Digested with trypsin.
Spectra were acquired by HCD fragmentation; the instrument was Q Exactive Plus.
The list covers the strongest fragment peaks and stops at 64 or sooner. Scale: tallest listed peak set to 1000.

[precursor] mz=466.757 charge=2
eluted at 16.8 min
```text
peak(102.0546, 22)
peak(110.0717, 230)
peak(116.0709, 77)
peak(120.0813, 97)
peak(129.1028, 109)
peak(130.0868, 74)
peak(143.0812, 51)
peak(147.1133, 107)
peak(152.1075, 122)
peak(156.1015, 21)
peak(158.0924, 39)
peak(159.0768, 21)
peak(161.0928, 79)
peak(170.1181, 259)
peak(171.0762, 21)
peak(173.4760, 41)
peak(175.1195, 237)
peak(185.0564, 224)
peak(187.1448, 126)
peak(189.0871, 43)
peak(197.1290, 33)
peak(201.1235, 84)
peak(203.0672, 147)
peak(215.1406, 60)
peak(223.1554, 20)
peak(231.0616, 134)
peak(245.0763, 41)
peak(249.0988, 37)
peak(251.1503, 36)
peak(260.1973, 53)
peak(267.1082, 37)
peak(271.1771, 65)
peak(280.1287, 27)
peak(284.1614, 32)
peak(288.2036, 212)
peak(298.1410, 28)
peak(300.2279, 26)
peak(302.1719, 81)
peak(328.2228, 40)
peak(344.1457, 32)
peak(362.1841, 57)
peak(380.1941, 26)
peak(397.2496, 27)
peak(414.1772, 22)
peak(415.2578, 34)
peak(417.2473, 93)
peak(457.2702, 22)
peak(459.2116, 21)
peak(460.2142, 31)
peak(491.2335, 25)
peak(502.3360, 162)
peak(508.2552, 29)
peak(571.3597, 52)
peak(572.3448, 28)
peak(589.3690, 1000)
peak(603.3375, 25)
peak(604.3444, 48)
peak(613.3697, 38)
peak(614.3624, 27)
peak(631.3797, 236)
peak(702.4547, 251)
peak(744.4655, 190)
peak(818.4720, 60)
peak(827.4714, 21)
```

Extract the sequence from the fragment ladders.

The precursor appears at m/z 466.757 with charge 2+; its neutral mass is 931.499 Da.

The y ladder begins at 19.018 (water plus a proton) and is read from the C-terminus:
y1 175.1195: +156.1017 = R
y2 288.2036: +113.0841 = L/I
y? 502.3360: +214.1324 = a gap that could be L/I + T
y? 589.3690: +87.0330 = S
y? 702.4547: +113.0857 = L/I
From the last y ion to the whole peptide (MH+): 230.05 = a gap consistent with D + D

b-ion ladder, read starting at the N-terminus, from a single proton (1.007):
b2 231.0616: +230.0543 = a gap consistent with D + D
b3 344.1457: +113.0841 = L/I

Result: {230.0543}LS{214.1324}LR, incomplete where a mass is shown. L stands for leucine or isoleucine, which have the same mass.

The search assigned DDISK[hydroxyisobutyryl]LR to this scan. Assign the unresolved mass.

DD weighs 230.054, for the gap of 230.0543.
K[hydroxyisobutyryl] weighs 214.132, for the gap of 214.1324.
Total: 931.497 Da calculated, 931.499 Da from the precursor.

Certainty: 90%
Peak identities:
175.1195	y1
288.2036	y2
502.3360	y3
589.3690	y4
702.4547	y5
231.0616	b2
344.1457	b3
158.0924	y1-NH3
271.1771	y2-NH3
571.3597	y4-H2O
572.3448	y4-NH3
203.0672	a2
201.1235	IS internal
284.1614	SK[hydroxyisobutyryl]-H2O internal
300.2279	K[hydroxyisobutyryl]L-CO internal
302.1719	SK[hydroxyisobutyryl] internal
328.2228	K[hydroxyisobutyryl]L internal
415.2578	ISK[hydroxyisobutyryl] internal